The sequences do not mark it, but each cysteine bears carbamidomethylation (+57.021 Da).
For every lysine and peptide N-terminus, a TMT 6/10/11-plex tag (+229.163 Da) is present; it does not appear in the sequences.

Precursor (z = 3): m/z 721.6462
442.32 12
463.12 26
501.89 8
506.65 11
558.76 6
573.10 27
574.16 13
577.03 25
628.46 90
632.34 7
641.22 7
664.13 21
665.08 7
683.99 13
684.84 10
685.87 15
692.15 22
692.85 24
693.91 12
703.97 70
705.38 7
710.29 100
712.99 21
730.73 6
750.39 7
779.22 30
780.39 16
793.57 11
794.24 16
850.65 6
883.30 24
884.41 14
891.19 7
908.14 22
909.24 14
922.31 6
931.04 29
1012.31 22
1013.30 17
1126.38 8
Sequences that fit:
- TGNAFYENEEDSNCQR: 99%
Mods: only the fixed ones; Chemical formula: C85[13C]4H132N25[15N]O35S; Calculated monoisotopic mass: 2161.9174 Da; Intensity explained: 61%; Taxon: Saccharomyces cerevisiae; Observed mass: 2161.917 Da; Stretches of unproven order: T1-N3, F5-Y6, Q15-R16
Peaks accounted for: b6^2 = 442.32 | y3 = 463.12 | b3 = 501.89 | b4 = 573.10 | b4 13C = 574.16 | y4 = 577.03 | b9^2 = 628.46 | y10^2 = 641.22 | y5 = 664.13 | y5 13C = 665.08 | b10^2 = 692.85 | b11^2 = 750.39 | y6 = 779.22 | y6 13C = 780.39 | b12^2 = 794.24 | b13^2 = 850.65 | b6 = 883.30 | b6 13C = 884.41 | y7-NH3 = 891.19 | y7 = 908.14 | y7 13C = 909.24 | b14^2 = 931.04 | b7 = 1012.31 | b7 13C = 1013.30 | b8 = 1126.38

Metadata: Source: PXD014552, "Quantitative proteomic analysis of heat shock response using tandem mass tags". Taxon: Saccharomyces cerevisiae. The sample: run type: fraction series; method: TMT 2-plex, multinotch SPS-MS3, Orbitrap Fusion; fraction: fraction 9. MS2 resolution: low (0.5 m/z tolerance).